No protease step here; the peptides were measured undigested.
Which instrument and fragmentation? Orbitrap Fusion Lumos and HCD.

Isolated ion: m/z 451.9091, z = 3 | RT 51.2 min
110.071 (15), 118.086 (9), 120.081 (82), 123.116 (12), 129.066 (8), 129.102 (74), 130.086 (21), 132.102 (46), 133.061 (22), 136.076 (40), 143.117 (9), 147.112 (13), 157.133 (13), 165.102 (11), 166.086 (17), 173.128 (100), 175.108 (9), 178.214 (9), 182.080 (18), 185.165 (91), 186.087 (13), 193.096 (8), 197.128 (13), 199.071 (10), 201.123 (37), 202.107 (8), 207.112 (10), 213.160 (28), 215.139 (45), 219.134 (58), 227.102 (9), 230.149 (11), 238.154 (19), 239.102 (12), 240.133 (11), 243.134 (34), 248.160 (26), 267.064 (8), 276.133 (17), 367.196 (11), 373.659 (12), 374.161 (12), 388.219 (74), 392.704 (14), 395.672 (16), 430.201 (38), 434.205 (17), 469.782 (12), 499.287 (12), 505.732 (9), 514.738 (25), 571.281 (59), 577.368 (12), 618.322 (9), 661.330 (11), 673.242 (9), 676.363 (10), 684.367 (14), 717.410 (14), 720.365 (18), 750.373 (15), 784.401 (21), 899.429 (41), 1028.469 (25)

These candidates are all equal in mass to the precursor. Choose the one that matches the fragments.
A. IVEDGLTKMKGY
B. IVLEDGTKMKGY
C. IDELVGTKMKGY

B, that is, IVLEDGTKMKGY.

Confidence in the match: secure
Assignments: 182.08 = y1, 239.10 = y2, 367.20 = y3, 784.40 = y7, 392.70 = y7²⁺, 899.43 = y8, 1028.47 = y9, 514.74 = y9²⁺, 571.28 = y10²⁺, 213.16 = b2, 505.73 = y9-H2O²⁺, 185.17 = a2, 136.08 = immonium Y